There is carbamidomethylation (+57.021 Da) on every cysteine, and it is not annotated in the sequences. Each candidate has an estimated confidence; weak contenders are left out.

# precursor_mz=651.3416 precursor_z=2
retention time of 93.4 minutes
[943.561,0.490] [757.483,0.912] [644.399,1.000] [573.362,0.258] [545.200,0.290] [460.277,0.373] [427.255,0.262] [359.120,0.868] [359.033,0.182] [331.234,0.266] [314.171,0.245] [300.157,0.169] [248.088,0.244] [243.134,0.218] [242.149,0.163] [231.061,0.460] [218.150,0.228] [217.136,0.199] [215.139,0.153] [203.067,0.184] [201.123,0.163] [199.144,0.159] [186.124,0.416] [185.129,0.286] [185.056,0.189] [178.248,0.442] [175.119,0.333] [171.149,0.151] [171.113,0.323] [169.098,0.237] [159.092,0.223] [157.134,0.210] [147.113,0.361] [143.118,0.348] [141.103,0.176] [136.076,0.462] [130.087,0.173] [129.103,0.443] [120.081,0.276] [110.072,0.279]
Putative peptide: DDQWIAIELAK
Confidence: secure
PTMs: none
Formula: C59H92N14O19
Calculated monoisotopic mass: 1300.6663 Da
Mass error: +1.8 ppm
Cleavages seen: 9 of 10
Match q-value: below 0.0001
Ions assigned:
147.11,y1
218.15,y2
331.23,y3
460.28,y4
573.36,y5
644.40,y6
757.48,y7
943.56,y8
231.06,b2
359.12,b3
545.20,b4
129.10,y1-H2O
130.09,y1-NH3
201.12,y2-NH3
203.07,a2
157.13,internal-IA-CO
185.13,internal-IA
215.14,internal-IE-CO
243.13,internal-IE
314.17,internal-AIE
427.26,internal-IAIE
159.09,W immonium

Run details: The sample under study is from Moorella thermoacetica ATCC 39073. Recorded for this sample: strain: ATCC 39073. Digest: trypsin. Fragment spectra were generated by HCD and measured on Orbitrap Fusion Lumos.